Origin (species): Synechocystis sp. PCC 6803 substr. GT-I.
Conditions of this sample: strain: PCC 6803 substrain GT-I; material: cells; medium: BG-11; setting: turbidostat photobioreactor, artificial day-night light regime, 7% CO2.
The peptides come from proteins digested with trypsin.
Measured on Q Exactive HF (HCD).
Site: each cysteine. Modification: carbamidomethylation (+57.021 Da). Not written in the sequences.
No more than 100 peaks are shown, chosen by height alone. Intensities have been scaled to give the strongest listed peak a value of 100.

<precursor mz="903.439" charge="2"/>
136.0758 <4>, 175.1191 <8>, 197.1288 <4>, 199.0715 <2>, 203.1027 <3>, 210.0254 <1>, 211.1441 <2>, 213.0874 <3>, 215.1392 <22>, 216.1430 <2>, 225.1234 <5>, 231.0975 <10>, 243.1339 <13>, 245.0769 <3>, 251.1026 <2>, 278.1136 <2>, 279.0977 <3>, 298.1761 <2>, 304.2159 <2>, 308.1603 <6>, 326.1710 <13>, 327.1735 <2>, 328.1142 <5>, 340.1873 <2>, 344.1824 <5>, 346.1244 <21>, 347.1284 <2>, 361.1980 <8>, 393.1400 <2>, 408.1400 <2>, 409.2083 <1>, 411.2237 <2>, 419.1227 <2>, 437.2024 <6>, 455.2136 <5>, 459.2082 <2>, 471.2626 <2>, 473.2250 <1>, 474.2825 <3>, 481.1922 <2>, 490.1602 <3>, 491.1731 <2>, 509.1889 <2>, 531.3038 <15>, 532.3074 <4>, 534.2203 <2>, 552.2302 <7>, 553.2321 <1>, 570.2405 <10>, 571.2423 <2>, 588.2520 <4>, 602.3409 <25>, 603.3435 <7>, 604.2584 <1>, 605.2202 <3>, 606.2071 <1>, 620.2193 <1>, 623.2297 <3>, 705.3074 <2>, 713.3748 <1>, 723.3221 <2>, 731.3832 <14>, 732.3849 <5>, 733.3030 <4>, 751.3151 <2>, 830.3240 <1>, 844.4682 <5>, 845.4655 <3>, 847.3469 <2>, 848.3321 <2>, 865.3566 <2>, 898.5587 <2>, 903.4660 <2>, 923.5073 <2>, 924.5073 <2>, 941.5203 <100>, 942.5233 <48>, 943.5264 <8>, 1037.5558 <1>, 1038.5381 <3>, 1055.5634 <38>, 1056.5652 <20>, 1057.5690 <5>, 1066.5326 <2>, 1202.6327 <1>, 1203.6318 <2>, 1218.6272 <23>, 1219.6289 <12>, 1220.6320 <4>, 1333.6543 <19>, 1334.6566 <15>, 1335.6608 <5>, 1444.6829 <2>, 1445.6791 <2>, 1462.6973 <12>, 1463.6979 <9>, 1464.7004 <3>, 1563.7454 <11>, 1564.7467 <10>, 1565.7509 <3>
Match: ELTEDYNPLEAGLWR, very strong
Mods: none | Formula: C81H120N20O27 | Calculated mass: 1804.8632 Da | Share of listed intensity explained: 91% | Backbone bonds with an ion: 13 of 14 | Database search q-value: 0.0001 | From protein: Slr0635 protein (slr0635, Q55712) | Protein positions: 198-212 | Stretches of unproven order: E1-L2
Matched peaks: 136.0758 immonium Y; 175.1191 y1; 203.1027 internal TE-28; 211.1441 internal PL; 213.0874 internal TE-18; 215.1392 a2; 216.1430 a2 isotope; 225.1234 b2-18; 231.0975 internal TE; 243.1339 b2; 245.0769 internal ED; 251.1026 internal DY-28; 278.1136 internal YN; 279.0977 internal DY; 326.1710 b3-18; 327.1735 b3-18 isotope; 328.1142 internal TED-18; 340.1873 internal PLE; 344.1824 b3; 346.1244 internal TED; 347.1284 internal TED isotope; 361.1980 y2; 393.1400 internal DYN; 408.1400 internal EDY; 411.2237 internal PLEA; 455.2136 b4-18; 459.2082 internal LTED; 471.2626 y8^2; 473.2250 b4; 474.2825 y3; 509.1889 internal TEDY; 531.3038 y4; 532.3074 y4 isotope; 570.2405 b5-18; 571.2423 b5-18 isotope; 588.2520 b5; 602.3409 y5; 603.3435 y5 isotope; 713.3748 y6-18; 723.3221 a6; 731.3832 y6; 732.3849 y6 isotope; 733.3030 b6-18; 751.3151 b6; 844.4682 y7; 845.4655 y7 isotope; 847.3469 b7-18; 848.3321 b7-17; 865.3566 b7; 923.5073 y8-18; 924.5073 y8-18 isotope; 941.5203 y8; 942.5233 y8 isotope; 943.5264 y8 2nd isotope; 1037.5558 y9-18; 1038.5381 y9-17; 1055.5634 y9; 1056.5652 y9 isotope; 1057.5690 y9 2nd isotope; 1218.6272 y10; 1219.6289 y10 isotope; 1220.6320 y10 2nd isotope; 1333.6543 y11; 1334.6566 y11 isotope; 1335.6608 y11 2nd isotope; 1444.6829 y12-18; 1445.6791 b13; 1462.6973 y12; 1463.6979 y12 isotope; 1464.7004 y12 2nd isotope; 1563.7454 y13; 1564.7467 y13 isotope; 1565.7509 y13 2nd isotope